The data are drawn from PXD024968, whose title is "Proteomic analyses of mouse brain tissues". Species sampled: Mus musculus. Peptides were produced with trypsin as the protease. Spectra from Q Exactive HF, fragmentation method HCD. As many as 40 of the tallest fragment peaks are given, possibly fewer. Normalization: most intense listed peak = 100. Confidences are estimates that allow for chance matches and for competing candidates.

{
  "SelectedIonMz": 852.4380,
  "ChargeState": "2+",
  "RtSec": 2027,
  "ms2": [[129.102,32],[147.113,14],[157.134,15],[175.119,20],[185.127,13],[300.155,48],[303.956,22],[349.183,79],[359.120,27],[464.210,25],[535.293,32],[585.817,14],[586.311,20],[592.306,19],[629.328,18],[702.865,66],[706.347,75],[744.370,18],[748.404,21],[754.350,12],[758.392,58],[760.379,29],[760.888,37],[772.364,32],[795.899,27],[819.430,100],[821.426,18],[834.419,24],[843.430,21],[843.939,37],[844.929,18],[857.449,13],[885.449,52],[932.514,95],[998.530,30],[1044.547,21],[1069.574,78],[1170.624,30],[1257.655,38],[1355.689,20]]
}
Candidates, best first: {"IADFSTHLINKDSSR": "99%"}
Mass error: -1.4 ppm | Explained intensity: 77% | Bonds covered: 13 of 14 | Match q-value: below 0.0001 | Taxon: Mus musculus | Order not shown by the fragments: none
Assignments:
mz,ion
819.430,y7
932.514,y8
349.183,y3
1069.574,y9
706.347,y6
702.865,y12(2+)
885.449,b8
300.155,b3
1257.655,y11
843.939,prec-18(2+)+i
535.293,y9(2+)
772.364,b7
1170.624,y10
998.530,b9
760.379,y13(2+)
795.899,y14(2+)
464.210,y4
843.430,prec-18(2+)
1355.689,b12
175.119,y1
592.306,y5
629.328,y11(2+)
744.370,a7
157.134,a2
585.817,y10(2+)
857.449,a8
185.127,b2
754.350,b7-18